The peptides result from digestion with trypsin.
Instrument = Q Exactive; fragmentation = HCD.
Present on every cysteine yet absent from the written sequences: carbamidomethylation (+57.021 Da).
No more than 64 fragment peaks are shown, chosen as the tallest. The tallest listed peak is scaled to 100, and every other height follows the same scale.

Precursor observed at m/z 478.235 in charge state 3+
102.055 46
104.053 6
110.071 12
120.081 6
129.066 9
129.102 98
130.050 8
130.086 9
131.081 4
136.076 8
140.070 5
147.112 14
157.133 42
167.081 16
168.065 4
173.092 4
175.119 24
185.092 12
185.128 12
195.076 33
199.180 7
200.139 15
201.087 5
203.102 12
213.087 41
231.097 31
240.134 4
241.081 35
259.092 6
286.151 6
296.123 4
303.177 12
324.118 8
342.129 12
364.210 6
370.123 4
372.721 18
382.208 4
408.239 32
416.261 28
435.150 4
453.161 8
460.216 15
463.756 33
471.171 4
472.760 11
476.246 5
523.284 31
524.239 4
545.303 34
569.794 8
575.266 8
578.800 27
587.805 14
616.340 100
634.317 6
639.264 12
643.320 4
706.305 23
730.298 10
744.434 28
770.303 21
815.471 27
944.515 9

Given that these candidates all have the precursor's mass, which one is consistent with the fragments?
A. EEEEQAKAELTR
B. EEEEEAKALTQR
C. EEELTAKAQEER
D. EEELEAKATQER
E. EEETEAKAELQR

E
How many b and y ions does each candidate match? 4 for A, 5 for B, 4 for C, 4 for D and 14 for E.

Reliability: firm, 99%
Assignments: 175.119 [y1 +R]; 303.177 [y2 +Q]; 416.261 [y3 +L]; 545.303 [y4 +E]; 616.340 [y5 +A]; 744.434 [y6 +K]; 372.721 [y6^2]; 815.471 [y7 +A]; 408.239 [y7^2]; 944.515 [y8 +E]; 472.760 [y8^2]; 523.284 [y9^2 +T]; 587.805 [y10^2 +E]; 259.092 [b2 +EE]; 286.151 [y2-NH3]; 364.210 [y6-NH3^2]; 463.756 [y8-H2O^2]; 578.800 [y10-H2O^2]; 643.320 [y11-H2O^2]; 241.081 [b2-H2O]; 370.123 [b3-H2O]; 471.171 [b4-H2O]; 102.055 [a1]; 231.097 [a2]; 173.092 [internal-EA-CO]; 200.139 [internal-AK]; 201.087 [internal-EA]